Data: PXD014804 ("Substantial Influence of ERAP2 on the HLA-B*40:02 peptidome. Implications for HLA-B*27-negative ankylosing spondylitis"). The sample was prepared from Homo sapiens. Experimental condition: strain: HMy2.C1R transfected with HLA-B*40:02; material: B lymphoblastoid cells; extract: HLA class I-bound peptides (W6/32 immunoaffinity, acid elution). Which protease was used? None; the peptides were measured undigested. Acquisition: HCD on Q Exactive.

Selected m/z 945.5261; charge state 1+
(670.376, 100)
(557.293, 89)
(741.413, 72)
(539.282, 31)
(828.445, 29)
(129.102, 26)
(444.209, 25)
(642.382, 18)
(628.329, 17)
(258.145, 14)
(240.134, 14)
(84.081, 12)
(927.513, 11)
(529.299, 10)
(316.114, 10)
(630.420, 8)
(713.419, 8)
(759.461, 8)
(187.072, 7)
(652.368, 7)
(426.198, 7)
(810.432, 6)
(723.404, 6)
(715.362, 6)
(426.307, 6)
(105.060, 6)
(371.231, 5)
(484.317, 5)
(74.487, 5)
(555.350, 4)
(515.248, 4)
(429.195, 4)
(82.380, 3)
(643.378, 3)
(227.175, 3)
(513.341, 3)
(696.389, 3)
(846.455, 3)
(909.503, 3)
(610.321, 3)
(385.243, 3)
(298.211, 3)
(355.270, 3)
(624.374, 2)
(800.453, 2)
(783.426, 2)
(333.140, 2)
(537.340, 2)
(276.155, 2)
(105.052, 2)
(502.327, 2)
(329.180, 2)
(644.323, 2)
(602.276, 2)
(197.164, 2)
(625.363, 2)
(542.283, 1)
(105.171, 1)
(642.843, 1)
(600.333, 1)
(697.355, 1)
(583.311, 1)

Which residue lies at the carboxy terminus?
V, valine.

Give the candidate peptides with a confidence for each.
{"GEEKLIASV": "very strong"}

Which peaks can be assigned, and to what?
{"imm. K-NH3": 84.081, "b2": 187.072, "internal LI": 227.175, "y3-H2O": 258.145, "y3": 276.155, "internal LIA": 298.211, "b3": 316.114, "internal KLI": 355.270, "y4-H2O": 371.231, "internal LIAS": 385.243, "b4-H2O": 426.198, "internal KLIA": 426.307, "b4": 444.209, "y5-H2O": 484.317, "y5": 502.327, "a5": 529.299, "b5-H2O": 539.282, "b5": 557.293, "y6": 630.420, "a6": 642.382, "b6-H2O": 652.368, "b6": 670.376, "a7": 713.419, "b7-H2O": 723.404, "b7": 741.413, "y7": 759.461, "a8": 800.453, "b8-H2O": 810.432, "b8": 828.445, "precursor-H2O": 927.513}

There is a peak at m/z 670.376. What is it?
What appears at m/z 670.376 is b6, namely the first 6 residues (GEEKLI), charge 1+.

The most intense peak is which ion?
Peak at m/z 670.376, assigned b6: the first 6 residues (GEEKLI), charge 1+.

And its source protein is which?
Exosome complex component RRP4 (EXOSC2, Q13868), residues 48 to 56.

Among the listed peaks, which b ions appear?
b2, b3, b4, b5, b6, b7 and b8.